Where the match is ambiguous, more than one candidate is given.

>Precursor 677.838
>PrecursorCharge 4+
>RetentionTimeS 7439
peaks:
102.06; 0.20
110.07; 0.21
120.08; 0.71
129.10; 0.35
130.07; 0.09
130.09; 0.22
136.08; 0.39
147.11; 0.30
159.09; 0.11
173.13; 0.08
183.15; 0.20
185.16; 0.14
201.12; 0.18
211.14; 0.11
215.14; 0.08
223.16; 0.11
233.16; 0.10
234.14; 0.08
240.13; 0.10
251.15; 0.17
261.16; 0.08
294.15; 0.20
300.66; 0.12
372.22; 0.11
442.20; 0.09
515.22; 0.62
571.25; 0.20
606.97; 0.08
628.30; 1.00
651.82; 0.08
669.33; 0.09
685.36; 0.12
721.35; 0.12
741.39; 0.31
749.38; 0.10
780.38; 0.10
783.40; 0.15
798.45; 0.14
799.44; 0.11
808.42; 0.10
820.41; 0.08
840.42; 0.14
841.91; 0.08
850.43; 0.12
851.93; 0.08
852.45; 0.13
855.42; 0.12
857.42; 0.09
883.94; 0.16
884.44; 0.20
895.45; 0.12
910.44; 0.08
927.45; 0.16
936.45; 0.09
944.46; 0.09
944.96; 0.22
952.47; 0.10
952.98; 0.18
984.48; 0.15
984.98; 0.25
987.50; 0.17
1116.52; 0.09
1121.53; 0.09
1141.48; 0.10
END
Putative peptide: GRADDIINSSGYRIGPSEVENALM[Oxidation]K
Posterior probability: 0.90
Chemical formula: C113H186N34O41S | Matched intensity: 49% | Taxon: Homo sapiens | Neutral mass: 2707.323 Da
Annotation:
| m/z | ion |
|---|---|
| 102.06 | imm(E) |
| 129.10 | y1-H2O |
| 130.09 | y1-NH3 |
| 136.08 | imm(Y) |
| 147.11 | y1 |
| 294.15 | y2 |
| 515.22 | b5 |
| 628.30 | b6 |
| 721.35 | y6 |
| 741.39 | b7 |
| 840.42 | y15(2+) |
| 855.42 | b8 |
| 883.94 | y16(2+) |
| 884.44 | y24(3+) |
| 895.45 | y17-CH4SO(2+) |
| 927.45 | y17(2+) |
| 936.45 | b18-NH3(2+) |
| 944.96 | b18(2+) |
| 984.48 | y18(2+) |
| 984.98 | y18(2+)+i |
| 1116.52 | y10-NH3 |

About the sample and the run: Biological source: Homo sapiens. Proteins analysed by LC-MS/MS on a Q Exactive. Experimental condition: method: Q Exactive, LC-MS/MS. Fragmentation: HCD.